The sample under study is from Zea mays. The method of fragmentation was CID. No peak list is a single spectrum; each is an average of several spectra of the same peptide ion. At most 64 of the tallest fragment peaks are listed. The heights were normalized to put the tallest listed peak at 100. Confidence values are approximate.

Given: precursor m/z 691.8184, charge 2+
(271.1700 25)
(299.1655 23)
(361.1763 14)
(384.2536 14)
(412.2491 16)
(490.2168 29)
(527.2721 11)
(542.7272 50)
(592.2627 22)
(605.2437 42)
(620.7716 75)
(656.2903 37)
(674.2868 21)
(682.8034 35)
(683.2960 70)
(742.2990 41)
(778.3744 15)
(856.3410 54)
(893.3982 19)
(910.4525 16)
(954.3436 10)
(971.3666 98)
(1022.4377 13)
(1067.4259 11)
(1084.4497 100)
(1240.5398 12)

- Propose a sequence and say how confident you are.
  1. AAGVLDNHDEGER | 0.99

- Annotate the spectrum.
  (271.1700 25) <a4>
(299.1655 23) <b4>
(361.1763 14) <y3>
(384.2536 14) <a5>
(412.2491 16) <b5>
(490.2168 29) <y4>
(527.2721 11) <b6>
(542.7272 50) <y9++>
(592.2627 22) <y10++>
(605.2437 42) <y5>
(620.7716 75) <y11++>
(656.2903 37) <y12++>
(674.2868 21) <?>
(682.8034 35) <p-H2O++>
(683.2960 70) <p-NH3++>
(742.2990 41) <y6>
(778.3744 15) <b8>
(856.3410 54) <y7>
(893.3982 19) <b9>
(910.4525 16) <?>
(954.3436 10) <y8-NH3>
(971.3666 98) <y8>
(1022.4377 13) <b10>
(1067.4259 11) <y9-NH3>
(1084.4497 100) <y9>
(1240.5398 12) <y11>

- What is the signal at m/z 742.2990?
  You are looking at y6 at m/z 742.2990, which corresponds to the last 6 residues (HDEGER), charge 1+.

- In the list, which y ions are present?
  y3, y4, y5, y6, y7, y8, y9, y10, y11 and y12.

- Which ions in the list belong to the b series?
  b4, b5, b6, b8, b9 and b10.

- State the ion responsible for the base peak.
  At m/z 1084.4497: y9, corresponding to the last 9 residues (LDNHDEGER), charge 1+.